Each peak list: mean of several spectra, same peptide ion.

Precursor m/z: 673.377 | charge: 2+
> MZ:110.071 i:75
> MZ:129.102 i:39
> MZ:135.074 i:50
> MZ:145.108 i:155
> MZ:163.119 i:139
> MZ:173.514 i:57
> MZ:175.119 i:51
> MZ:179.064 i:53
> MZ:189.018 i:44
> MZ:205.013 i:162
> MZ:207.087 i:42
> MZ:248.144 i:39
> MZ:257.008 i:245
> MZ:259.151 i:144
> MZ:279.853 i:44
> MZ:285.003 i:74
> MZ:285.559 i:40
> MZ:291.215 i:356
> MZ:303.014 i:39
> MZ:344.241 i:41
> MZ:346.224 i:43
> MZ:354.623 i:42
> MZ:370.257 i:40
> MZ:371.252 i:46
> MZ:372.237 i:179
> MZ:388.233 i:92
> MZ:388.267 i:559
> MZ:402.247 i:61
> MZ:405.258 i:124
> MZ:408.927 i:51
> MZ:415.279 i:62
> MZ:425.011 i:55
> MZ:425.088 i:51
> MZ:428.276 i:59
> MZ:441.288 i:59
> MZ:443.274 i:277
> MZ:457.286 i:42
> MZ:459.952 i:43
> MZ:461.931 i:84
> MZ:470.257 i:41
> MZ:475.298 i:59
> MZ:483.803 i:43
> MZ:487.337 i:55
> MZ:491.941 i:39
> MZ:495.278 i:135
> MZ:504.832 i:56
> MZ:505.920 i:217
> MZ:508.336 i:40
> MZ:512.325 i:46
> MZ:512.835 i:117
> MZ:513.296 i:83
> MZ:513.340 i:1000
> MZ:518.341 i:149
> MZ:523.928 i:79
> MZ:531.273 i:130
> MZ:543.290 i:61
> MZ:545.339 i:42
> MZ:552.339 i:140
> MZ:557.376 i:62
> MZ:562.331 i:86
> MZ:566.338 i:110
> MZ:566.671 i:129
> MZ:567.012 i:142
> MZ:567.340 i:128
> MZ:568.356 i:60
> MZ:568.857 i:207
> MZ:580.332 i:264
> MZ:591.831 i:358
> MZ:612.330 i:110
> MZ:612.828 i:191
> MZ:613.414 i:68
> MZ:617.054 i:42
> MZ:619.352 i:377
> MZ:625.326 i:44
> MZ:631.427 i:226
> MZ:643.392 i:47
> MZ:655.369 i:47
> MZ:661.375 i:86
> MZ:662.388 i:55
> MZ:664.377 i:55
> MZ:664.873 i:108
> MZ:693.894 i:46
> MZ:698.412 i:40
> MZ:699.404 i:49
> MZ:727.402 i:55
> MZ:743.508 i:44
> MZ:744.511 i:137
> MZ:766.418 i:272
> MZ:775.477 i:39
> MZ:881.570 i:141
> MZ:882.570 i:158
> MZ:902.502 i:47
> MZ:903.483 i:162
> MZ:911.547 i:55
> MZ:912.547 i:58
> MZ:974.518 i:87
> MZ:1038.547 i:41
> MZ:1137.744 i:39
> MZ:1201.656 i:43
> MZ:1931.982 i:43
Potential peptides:
1) [iTRAQ4plex]-NIAHFGSSPK[iTRAQ4plex] [0.99]
Modifications: an iTRAQ 4-plex tag on the N-terminus and an iTRAQ 4-plex tag on K10
Theoretical neutral mass: 1344.7394 Da
Share of listed intensity explained: 32%
Bond coverage: 9 of 9
Residues whose order the peaks leave open: none
Explained peaks: 110.071: imm(H), 145.108: tag ion, 259.151: b1, 291.215: y1, 344.241: a2, 370.257: y2-H2O, 372.237: b2, 388.267: y2, 415.279: a3, 443.274: b3, 457.286: y3-H2O, 475.298: y3, 552.339: a4, 562.331: y4, 580.332: b4, 619.352: y5, 664.377: parent-H2O^2, 699.404: a5, 727.402: b5, 766.418: y6, 903.483: y7, 974.518: y8

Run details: The specimen is from Plasmodium falciparum. Ion dissociation was performed by HCD.